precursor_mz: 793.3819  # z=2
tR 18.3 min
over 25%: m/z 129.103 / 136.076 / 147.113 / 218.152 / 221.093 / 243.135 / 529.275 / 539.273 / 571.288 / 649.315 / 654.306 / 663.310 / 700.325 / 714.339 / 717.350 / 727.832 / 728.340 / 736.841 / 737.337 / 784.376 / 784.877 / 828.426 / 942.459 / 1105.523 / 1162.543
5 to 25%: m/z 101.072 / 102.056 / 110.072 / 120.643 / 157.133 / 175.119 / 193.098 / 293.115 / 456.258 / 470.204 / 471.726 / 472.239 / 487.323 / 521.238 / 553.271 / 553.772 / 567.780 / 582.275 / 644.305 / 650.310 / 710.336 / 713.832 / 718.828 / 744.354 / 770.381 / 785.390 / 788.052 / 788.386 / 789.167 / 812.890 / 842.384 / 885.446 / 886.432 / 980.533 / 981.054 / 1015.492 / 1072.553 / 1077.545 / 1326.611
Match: IARDDEKGGYGYEL
ID confidence: 0.99
Could also be: n/a
Molecular formula: C69H104N18O25
Theoretical neutral mass: 1584.7420 Da
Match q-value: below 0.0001
Matched peaks:
* 728.34 = b13 2+ 13C
* 136.08 = imm(Y)
* 727.83 = b13 2+
* 571.29 = b5
* 828.43 = b7
* 243.14 = y2-H2O
* 784.88 = precursor-NH3 2+
* 784.38 = precursor-H2O 2+
* 1105.52 = b10
* 737.34 = y13 2+ 13C
* 736.84 = y13 2+
* 700.33 = b6
* 663.31 = b12 2+
* 942.46 = b9
* 1162.54 = b11
* 654.31 = b12-H2O 2+
* 718.83 = b13-H2O 2+
* 1015.49 = y9
* 886.43 = y8
* 102.06 = imm(E)
* 885.45 = b8
* 456.26 = b4
* 157.13 = a2
* 553.27 = b10 2+
* 644.31 = y5

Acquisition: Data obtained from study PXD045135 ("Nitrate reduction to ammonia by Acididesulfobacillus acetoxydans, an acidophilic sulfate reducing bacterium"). The material is from Acididesulfobacillus acetoxydans. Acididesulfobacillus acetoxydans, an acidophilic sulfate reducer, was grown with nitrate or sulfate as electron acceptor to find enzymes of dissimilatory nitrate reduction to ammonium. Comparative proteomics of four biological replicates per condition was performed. Proteins were cut into peptides with trypsin. Spectra were recorded on Orbitrap Exploris 480 using HCD fragmentation.